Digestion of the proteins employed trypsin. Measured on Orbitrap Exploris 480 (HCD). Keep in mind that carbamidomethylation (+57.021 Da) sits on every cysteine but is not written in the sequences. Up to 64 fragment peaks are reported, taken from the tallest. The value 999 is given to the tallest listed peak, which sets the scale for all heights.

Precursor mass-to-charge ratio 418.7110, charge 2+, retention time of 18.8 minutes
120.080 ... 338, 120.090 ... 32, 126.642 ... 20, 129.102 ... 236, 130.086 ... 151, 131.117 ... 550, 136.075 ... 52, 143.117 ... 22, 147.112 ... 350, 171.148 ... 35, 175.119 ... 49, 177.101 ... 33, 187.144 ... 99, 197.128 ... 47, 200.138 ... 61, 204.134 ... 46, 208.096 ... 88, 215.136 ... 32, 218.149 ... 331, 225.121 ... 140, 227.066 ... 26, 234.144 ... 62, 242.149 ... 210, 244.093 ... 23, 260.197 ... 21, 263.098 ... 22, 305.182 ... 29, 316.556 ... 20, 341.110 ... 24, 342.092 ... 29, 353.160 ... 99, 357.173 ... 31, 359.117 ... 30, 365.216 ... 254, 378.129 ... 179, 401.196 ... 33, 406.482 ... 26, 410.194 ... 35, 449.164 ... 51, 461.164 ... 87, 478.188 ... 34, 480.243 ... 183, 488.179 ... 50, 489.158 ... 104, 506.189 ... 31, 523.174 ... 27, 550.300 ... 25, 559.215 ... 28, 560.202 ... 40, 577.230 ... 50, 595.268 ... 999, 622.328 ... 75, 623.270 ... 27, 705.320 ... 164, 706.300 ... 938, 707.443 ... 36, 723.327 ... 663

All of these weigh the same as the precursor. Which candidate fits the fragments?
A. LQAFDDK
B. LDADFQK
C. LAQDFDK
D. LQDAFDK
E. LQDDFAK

Option: E; peptide: LQDDFAK.

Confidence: confident
Peak labels: 595.268 y5, 706.300 y6-NH3, 723.327 y6, 147.112 y1, 120.080 imm. F, 218.149 y2, 365.216 y3, 129.102 y1-H2O, 242.149 b2, 480.243 y4, 378.129 int DDF, 705.320 y6-H2O, 130.086 y1-NH3, 225.121 b2-NH3, 353.160 y6-H2O++, 200.138 y2-H2O, 449.164 int DDFA, 410.194 p-NH3++, 506.189 int QDDF, 357.173 b3, 359.117 int QDD, 244.093 int QD